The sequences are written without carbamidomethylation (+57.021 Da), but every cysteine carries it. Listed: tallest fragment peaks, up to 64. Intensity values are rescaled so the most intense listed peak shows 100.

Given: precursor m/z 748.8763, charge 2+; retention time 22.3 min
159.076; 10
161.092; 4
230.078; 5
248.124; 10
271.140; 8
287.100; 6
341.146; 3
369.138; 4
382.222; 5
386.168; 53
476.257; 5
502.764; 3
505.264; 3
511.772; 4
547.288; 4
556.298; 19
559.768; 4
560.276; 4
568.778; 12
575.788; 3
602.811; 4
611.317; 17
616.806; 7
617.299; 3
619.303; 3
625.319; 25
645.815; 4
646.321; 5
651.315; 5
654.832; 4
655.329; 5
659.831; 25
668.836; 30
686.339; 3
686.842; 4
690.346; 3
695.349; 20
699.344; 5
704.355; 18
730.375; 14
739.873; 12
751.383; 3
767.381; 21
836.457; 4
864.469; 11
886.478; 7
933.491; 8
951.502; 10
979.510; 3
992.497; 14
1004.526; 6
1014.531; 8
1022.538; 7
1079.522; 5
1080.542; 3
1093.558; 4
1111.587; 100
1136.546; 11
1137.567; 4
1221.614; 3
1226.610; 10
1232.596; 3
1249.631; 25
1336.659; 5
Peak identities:
mz,ion
161.092,y2+
248.124,y3+
505.264,y6+
730.375,y8+
886.478,y9+
1014.531,y11+
1111.587,y12+
556.298,y12++
1226.610,y13+
699.344,y15++
271.140,b3+
386.168,b4+
767.381,b8+
992.497,b10+
1079.522,b11+
1136.546,b12+
568.778,b12++
1249.631,b13+
625.319,b13++
1336.659,b14+
668.836,b14++
704.355,b15++
547.288,y12-H2O++
369.138,b4-NH3+
559.768,b12-H2O++
1232.596,b13-NH3+
616.806,b13-NH3++
659.831,b14-H2O++
695.349,b15-H2O++
739.873,p-H2O++
159.076,SA internal
230.078,ND internal
287.100,GND internal
341.146,DPGA internal
382.222,RPQ internal
ID: VGNDPGARPQSGLSAA
Confidence in the match: high, 99%
Elemental formula: C61H101N21O23
Calculated mass: 1495.7379 Da
Mass error: +0.1 ppm
Bonds covered: 12 of 15
Cleavage: one end was not made by the enzyme

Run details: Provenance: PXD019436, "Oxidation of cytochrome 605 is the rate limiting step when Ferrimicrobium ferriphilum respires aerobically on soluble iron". The sample was sourced from Ferrimicrobium acidiphilum DSM 19497. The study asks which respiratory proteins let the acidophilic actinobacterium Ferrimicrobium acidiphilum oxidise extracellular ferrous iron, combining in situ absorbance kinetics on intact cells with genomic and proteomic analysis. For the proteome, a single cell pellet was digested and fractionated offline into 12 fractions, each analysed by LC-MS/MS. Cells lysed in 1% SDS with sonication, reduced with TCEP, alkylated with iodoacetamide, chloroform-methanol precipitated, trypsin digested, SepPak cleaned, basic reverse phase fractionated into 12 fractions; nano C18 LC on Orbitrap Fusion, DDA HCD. The sample: strain: DSM 19497; material: cells. Proteins were proteolysed with trypsin. How were the spectra acquired? On Orbitrap Fusion, using HCD.